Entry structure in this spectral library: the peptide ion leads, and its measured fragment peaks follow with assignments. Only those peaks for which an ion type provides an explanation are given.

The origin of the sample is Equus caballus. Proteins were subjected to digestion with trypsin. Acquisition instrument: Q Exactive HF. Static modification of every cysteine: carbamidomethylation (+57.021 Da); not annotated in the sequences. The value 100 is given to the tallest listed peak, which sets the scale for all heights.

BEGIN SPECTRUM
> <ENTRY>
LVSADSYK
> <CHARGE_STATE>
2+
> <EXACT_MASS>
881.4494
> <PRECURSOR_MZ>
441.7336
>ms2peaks
130.09=21 "y1-NH3"
131.08=8 "int(SA-CO)"
136.08=21 "imm Y"
147.11=33 "y1"
159.08=22 "int(SA)"
175.07=9 "int(DS-CO)"
185.17=100 "a2"
203.07=41 "int(DS)"
213.16=11 "b2"
256.09=6 "int(SAD-H2O)"
274.10=32 "int(SAD)"
310.18=21 "y2"
361.13=10 "int(SADS)"
397.21=11 "y3"
512.24=8 "y4"
670.30=80 "y6"
END SPECTRUM
Probability: 99%